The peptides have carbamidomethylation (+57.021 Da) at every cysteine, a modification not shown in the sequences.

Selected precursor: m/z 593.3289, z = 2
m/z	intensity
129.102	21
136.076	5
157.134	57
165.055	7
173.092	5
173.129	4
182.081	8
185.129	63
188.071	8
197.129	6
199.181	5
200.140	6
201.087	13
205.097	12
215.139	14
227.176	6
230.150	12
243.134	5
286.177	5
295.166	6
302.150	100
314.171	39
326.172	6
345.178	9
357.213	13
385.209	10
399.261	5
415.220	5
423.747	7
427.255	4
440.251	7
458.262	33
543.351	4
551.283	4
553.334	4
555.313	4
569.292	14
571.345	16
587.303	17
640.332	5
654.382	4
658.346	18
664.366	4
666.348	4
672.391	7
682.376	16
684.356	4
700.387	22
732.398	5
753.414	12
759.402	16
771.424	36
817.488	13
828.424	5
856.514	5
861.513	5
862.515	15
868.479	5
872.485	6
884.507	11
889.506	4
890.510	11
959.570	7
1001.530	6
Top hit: LAEITKDLPW (0.99)
Chemical formula: C56H88N12O16
Calculated mass: 1184.6441 Da
Cleavages seen: 6 of 9
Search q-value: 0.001
Source protein: Probable rRNA-processing protein EBP2 homolog (C18A3.3, Q09958)
Protein positions: 96-105
Taxon: Caenorhabditis elegans
Peptide ends: one end was not made by the enzyme
Peak identities:
129.102	21	none
136.076	5	none
157.134	57	a2
165.055	7	none
173.092	5	internal-AE-28
173.129	4	none
182.081	8	none
185.129	63	b2
188.071	8	none
197.129	6	internal-IT-18
199.181	5	none
200.140	6	none
201.087	13	internal-AE
205.097	12	y1
215.139	14	internal-IT
227.176	6	none
230.150	12	internal-TK
243.134	5	internal-EI
286.177	5	a3
295.166	6	none
302.150	100	y2
314.171	39	b3
326.172	6	internal-DLP
345.178	9	internal-TKD
357.213	13	internal-KDL
385.209	10	none
399.261	5	a4
415.220	5	internal-AEIT
423.747	7	none
427.255	4	b4
440.251	7	none
458.262	33	internal-ITKD
543.351	4	none
551.283	4	none
553.334	4	none
555.313	4	none
569.292	14	none
571.345	16	none
587.303	17	none
640.332	5	none
654.382	4	none
658.346	18	none
664.366	4	none
666.348	4	none
672.391	7	none
682.376	16	none
684.356	4	none
700.387	22	none
732.398	5	none
753.414	12	b7-18
759.402	16	y6
771.424	36	b7
817.488	13	none
828.424	5	none
856.514	5	a8
861.513	5	none
862.515	15	none
868.479	5	none
872.485	6	y7
884.507	11	b8
889.506	4	none
890.510	11	none
959.570	7	none
1001.530	6	y8

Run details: Origin (species): Caenorhabditis elegans. Conditions of this sample: strain: syp-4::ha(ie29); gfp::cosa-1(meIs8); genotype: HA-tagged SYP-4, GFP-tagged COSA-1; material: meiotic nuclei from germline; time: young adult (48 hours after L1); medium: peptone-enriched nematode growth medium with E. coli OP50; treatment: bait: anti-HA antibody (SYP-4::HA); extract: anti-HA immunoprecipitation, in-gel digestion. Digest: chymotrypsin.